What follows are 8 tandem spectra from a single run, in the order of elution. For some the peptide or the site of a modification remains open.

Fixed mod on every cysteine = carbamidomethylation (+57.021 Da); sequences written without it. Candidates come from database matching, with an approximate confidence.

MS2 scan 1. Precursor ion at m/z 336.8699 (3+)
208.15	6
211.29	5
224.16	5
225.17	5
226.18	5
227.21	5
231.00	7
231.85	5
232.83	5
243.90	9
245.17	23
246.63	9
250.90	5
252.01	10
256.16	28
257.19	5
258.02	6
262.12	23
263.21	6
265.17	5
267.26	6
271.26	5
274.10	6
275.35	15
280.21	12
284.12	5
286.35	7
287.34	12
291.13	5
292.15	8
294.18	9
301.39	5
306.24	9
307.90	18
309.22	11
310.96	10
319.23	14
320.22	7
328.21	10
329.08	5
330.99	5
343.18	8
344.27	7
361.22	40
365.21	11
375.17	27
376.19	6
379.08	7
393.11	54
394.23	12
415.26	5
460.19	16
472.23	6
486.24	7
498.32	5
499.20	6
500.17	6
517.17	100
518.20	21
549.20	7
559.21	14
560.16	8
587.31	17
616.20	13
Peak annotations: 246.63 b(4)^2+; 252.01 y(7)^3+; 256.16 b(2); 262.12 y(2); 275.35 b(5)^2+; 361.22 y(3); 365.21 a(3) or b(7)-H2O^2+; 375.17 b(3)-H2O; 393.11 b(3); 394.23 b(3) isotope; 460.19 y(4); 517.17 y(5); 518.20 y(5) isotope; 549.20 b(5); 616.20 y(6)
Top candidate: K[Butyryl]GHVGVVSR, 0.90

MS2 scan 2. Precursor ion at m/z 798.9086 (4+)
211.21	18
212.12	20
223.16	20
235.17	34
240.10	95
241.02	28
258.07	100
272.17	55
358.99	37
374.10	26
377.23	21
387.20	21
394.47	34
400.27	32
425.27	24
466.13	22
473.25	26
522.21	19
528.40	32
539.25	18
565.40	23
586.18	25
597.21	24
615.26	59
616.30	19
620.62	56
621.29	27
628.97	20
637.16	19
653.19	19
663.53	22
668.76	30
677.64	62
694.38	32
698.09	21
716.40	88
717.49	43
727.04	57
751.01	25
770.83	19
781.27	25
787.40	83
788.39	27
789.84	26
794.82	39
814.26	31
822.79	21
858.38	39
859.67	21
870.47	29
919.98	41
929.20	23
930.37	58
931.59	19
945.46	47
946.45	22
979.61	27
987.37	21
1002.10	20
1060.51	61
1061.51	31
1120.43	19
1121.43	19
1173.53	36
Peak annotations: 240.10 b(2)-H2O; 258.07 b(2); 272.17 y(2); 377.23 a(3); 387.20 b(3)-H2O; 400.27 y(3); 473.25 y(9)^2+; 528.40 y(4); 597.21 b(5)-H2O or y(5)-H2O; 615.26 b(5) or y(5); 668.76 y(12)^2+ or b(11)^2+; 716.40 y(6); 717.49 y(6) isotope; 787.40 y(7); 788.39 y(7) isotope; 822.79 b(14)^2+ or y(22)^3+; 858.38 y(8); 870.47 b(15)-H2O^2+; 929.20 b(16)^2+ or y(17)^2+; 930.37 y(25)^3+; 945.46 y(9); 946.45 y(9) isotope; 987.37 y(18)^2+; 1060.51 y(10); 1061.51 y(10) isotope; 1121.43 b(9); 1173.53 y(11)
Top candidate: EQFPILHQQVN[Deamidated]GHDLVYLDSAATSQKPR, 0.75

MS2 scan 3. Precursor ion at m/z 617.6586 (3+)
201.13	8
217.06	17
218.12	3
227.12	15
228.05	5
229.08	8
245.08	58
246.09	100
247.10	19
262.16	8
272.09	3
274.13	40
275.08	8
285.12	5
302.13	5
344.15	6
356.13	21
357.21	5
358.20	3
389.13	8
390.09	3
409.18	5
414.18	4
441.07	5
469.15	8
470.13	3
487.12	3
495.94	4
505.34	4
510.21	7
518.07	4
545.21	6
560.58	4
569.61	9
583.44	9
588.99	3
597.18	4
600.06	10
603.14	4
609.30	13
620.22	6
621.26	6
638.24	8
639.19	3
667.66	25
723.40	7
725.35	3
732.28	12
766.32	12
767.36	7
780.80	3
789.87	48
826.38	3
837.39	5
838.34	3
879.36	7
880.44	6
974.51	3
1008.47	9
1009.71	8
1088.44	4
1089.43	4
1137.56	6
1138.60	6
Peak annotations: no ion series assigned
Top candidate: no confident match

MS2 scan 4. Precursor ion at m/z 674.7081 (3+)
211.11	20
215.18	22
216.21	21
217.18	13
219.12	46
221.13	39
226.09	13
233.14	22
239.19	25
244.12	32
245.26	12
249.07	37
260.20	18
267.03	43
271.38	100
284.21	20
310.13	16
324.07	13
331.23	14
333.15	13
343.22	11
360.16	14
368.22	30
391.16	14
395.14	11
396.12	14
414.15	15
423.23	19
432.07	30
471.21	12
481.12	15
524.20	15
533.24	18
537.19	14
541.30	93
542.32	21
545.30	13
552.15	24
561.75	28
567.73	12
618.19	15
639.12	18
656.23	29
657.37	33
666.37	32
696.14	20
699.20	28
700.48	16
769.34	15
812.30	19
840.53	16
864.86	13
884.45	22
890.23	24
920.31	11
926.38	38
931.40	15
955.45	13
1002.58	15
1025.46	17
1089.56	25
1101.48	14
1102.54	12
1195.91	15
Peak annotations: 221.13 b(2); 271.38 y(4)^2+; 368.22 b(3); 481.12 b(4); 541.30 y(4); 542.32 y(4) isotope; 656.23 y(5); 769.34 y(6); 884.45 y(7); 920.31 b(8); 955.45 y(8)
Top candidate: GYFIKPTIFADLDPK[Butyryl]AR, 0.80

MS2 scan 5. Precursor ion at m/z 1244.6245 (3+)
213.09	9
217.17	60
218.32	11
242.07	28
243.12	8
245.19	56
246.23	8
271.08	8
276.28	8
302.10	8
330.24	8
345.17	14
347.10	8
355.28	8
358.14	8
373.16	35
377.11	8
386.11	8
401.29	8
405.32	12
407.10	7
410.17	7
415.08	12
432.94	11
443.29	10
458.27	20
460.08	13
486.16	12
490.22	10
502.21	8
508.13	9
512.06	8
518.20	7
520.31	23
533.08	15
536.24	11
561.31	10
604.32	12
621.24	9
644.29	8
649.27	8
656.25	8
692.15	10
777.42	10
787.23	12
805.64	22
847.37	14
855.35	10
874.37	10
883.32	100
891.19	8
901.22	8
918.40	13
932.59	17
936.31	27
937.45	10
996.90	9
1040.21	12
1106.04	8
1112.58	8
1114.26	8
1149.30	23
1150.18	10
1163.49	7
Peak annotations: 217.17 a(2); 245.19 b(2); 347.10 y(3); 358.14 b(3); 415.08 b(4); 460.08 y(4); 486.16 b(5); 621.24 a(6); 644.29 y(6); 649.27 b(6); 847.37 b(8)-H2O; 855.35 y(8); 883.32 y(16)^2+; 918.40 b(9)-H2O; 932.59 y(17)^2+ or y(27)^3+; 936.31 b(9); 937.45 b(9) isotope; 996.90 y(18)^2+; 1040.21 y(19)^2+; 1112.58 y(10); 1149.30 y(21)^2+; 1163.49 b(23)^2+
Top candidate: IMLGAYDTAIAGGAESMSQVPMMGHVTRPNLALAEK selected as M+1, 0.98

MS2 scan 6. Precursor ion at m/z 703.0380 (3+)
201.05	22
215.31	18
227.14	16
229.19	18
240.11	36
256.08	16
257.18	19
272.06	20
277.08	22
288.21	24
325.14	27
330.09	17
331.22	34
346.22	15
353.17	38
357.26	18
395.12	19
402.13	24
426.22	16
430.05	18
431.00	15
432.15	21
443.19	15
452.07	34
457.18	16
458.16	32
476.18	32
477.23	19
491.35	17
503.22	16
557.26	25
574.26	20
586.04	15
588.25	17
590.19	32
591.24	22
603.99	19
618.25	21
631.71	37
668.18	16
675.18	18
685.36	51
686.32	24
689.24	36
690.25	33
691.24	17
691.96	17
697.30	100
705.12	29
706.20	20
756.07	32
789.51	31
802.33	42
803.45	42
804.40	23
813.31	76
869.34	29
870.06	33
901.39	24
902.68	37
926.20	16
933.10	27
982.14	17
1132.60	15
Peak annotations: 229.19 a(2); 240.11 b(2)-NH3; 257.18 b(2); 346.22 y(3)-NH3; 452.07 y(7)^2+; 476.18 y(4); 574.26 y(5)-NH3 or y(14)-H2O^3+; 631.71 y(10)^2+; 697.30 parent-H2O^3+; 705.12 y(11)^2+; 789.51 y(6); 813.31 y(13)^2+; 902.68 y(7); 926.20 y(15)^2+; 1132.60 y(9)
Top candidate: QQILDTFETEIK[Butyryl]DISTR, 0.85

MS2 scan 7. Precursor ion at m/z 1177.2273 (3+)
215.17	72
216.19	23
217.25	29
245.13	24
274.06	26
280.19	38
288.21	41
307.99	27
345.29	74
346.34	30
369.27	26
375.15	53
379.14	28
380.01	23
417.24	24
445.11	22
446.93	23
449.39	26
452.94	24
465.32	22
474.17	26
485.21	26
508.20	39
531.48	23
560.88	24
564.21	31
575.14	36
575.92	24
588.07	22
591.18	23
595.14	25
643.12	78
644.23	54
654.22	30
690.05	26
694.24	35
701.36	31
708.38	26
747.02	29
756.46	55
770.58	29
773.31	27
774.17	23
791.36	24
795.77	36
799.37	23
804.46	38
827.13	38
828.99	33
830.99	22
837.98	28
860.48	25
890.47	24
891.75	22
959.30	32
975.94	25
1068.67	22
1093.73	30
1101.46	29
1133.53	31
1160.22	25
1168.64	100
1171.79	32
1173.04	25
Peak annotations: 215.17 b(2); 288.21 y(2); 375.15 b(3); 417.24 y(3); 756.46 y(6); 791.36 b(7)-H2O; 959.30 y(16)^2+; 1133.53 y(19)^2+
Top candidate: TICFAESLGGVESFITYPATQTHM[Oxidation]DIPEEIR selected as M+1, 0.90

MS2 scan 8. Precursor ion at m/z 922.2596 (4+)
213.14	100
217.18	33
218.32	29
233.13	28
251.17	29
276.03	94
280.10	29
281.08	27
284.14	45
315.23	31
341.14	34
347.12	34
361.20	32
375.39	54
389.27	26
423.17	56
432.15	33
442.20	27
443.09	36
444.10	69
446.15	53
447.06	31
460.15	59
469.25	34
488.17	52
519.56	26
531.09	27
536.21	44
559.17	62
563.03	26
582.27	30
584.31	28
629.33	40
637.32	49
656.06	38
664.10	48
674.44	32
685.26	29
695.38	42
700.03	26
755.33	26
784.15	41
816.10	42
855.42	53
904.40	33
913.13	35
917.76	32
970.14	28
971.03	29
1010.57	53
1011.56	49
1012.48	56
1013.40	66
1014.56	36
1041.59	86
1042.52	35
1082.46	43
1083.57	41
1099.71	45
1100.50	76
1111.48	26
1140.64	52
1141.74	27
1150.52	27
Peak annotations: 469.25 b(5); 563.03 b(11)^2+; 582.27 b(6); 695.38 b(7); 755.33 y(7); 917.76 parent-H2O^4+; 970.14 y(18)^2+; 1100.50 y(20)^2+; 1111.48 y(11); 1150.52 y(21)^2+
Top candidate: KAGVLLIVDNTFNTPYFQQPLTLGADIVLHSATK selected as M+1, 0.70

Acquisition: Material from Bacillus subtilis subsp. subtilis NCIB 3610 = ATCC 6051 = DSM 10 was analysed. Recorded for this sample: strain: NCIB 3610; material: pellicle biofilm cells; time: 28 h. Proteolysis was carried out with trypsin. Tandem mass spectra were obtained by HCD. Fragment masses are of low resolution, good to about 0.5 m/z.